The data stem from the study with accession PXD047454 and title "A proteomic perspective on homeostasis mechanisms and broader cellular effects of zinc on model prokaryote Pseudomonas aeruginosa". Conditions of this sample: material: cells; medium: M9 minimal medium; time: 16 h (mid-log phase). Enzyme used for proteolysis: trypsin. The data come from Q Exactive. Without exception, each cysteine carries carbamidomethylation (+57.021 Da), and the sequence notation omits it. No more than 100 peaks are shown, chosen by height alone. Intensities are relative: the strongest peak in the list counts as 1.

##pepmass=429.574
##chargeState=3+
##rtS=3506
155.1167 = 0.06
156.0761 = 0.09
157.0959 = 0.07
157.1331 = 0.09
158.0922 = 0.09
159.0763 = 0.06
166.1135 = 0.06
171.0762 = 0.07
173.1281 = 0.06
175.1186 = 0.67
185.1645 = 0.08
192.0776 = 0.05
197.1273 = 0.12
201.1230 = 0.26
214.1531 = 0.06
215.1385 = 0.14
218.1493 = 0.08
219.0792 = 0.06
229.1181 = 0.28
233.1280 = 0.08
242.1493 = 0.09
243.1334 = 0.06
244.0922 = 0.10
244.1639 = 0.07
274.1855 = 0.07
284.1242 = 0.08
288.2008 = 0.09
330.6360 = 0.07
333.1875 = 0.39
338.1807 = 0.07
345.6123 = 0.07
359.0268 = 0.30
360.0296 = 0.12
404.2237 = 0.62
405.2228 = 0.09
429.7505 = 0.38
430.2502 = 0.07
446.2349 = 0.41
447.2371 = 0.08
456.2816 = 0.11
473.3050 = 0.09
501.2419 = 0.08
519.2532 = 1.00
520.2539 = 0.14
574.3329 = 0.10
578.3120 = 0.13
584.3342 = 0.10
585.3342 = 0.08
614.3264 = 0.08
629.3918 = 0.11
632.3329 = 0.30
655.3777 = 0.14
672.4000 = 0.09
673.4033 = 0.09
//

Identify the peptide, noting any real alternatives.
KVIDQALDAGTR
Est. probability: 99%

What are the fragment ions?
158.0922: y1-NH3
159.0763: int GT
175.1186: y1
201.1230: int ID-CO
229.1181: int ID
244.0922: int DQ
333.1875: y3
404.2237: y4
456.2816: b4
501.2419: y5-H2O
519.2532: y5
520.2539: y5 isotope
584.3342: b5
614.3264: y6-H2O
632.3329: y6
655.3777: b6

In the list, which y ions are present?
y1, y3, y4, y5 and y6.

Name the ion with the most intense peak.
The peak at m/z 519.2532 belongs to y5, i.e. the last 5 residues (DAGTR), charge 1+.

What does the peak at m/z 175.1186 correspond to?
The ion at m/z 175.1186 is y1, corresponding to the last residue (R), charge 1+.

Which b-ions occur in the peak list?
b4, b5 and b6.